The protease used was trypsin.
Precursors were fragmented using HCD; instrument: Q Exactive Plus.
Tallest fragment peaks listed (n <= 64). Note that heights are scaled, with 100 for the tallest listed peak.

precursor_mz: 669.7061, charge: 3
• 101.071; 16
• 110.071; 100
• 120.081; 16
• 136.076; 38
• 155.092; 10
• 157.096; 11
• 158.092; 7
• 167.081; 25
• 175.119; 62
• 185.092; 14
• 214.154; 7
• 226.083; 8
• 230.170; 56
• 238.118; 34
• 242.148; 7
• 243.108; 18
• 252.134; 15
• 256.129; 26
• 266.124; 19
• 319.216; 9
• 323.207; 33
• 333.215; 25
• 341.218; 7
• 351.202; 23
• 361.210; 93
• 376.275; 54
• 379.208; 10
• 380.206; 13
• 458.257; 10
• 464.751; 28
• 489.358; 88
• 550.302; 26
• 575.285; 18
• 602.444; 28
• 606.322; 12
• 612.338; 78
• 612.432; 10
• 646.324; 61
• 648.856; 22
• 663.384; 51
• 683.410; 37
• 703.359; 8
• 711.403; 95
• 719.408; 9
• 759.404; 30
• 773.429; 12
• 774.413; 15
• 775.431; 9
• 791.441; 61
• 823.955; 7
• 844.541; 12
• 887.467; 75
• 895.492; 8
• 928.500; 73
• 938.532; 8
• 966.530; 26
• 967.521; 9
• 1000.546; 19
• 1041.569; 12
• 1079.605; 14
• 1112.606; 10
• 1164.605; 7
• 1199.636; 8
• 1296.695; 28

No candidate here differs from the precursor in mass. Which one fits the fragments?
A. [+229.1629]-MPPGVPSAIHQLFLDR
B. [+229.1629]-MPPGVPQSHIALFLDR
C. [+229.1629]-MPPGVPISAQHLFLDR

(A)

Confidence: near certain
What each peak is:
| m/z | ion |
|---|---|
| 101.071 | immonium Q |
| 110.071 | immonium H |
| 120.081 | immonium F |
| 157.096 | int. GV |
| 158.092 | y1-NH3 |
| 167.081 | int. PS-H2O |
| 175.119 | y1 |
| 185.092 | int. PS |
| 214.154 | int. QL-CO |
| 230.170 | whole tag |
| 238.118 | int. PSA-H2O |
| 242.148 | int. QL |
| 252.134 | int. PPG |
| 256.129 | int. PSA |
| 266.124 | int. HQ |
| 333.215 | a1 |
| 351.202 | int. PPGV |
| 361.210 | b1 |
| 379.208 | int. IHQ |
| 458.257 | b2 |
| 464.751 | y7^2 |
| 550.302 | y4 |
| 612.338 | b4 |
| 648.856 | y11^2 |
| 663.384 | y5 |
| 683.410 | a5 |
| 711.403 | b5 |
| 773.429 | y6-H2O |
| 774.413 | y6-NH3 |
| 775.431 | y14^2 |
| 791.441 | y6 |
| 823.955 | y15^2 |
| 895.492 | b7 |
| 928.500 | y7 |
| 938.532 | a8 |
| 966.530 | b8 |
| 1041.569 | y8 |
| 1079.605 | b9 |
| 1112.606 | y9 |
| 1199.636 | y10 |
| 1296.695 | y11 |